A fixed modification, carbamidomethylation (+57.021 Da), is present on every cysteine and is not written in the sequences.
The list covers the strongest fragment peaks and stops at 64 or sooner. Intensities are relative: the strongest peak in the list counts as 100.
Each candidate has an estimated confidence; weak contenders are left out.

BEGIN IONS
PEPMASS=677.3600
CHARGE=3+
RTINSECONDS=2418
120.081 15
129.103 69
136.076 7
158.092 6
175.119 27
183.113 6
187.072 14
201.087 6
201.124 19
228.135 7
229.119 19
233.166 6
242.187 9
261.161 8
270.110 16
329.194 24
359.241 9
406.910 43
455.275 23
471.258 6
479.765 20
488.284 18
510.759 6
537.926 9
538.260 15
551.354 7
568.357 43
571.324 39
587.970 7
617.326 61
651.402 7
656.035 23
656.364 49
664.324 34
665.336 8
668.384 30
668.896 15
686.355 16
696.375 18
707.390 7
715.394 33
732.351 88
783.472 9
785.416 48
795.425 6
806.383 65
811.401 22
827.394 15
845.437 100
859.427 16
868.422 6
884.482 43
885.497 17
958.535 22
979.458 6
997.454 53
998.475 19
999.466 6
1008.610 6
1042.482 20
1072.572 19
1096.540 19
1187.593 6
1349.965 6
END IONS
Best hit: GRQILM[Oxidation]KDNLIDEELAR (99%)
Chemical formula: C85H148N26O29S; Theoretical neutral mass: 2029.0626 Da; Bond coverage: 12 of 16; Taxon: Homo sapiens; Precursor neutral mass: 2029.058 Da
Labelled peaks:
y7 845.437
y6 732.351
y5 617.326
parent-CH4SO+++ isotope 656.364
b5 568.357
b6 715.394
y1 175.119
parent-CH4SO+++ 656.035
b4 455.275
y8 958.535
b8++ 479.765
b9 1072.572
y4 488.284
y3 359.241
b12++ 707.390
y10 1187.593
y4-NH3 471.258
y1-NH3 158.092

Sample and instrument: The sample was sourced from Homo sapiens. Digestion of the proteins employed trypsin. Fragmentation mode: HCD.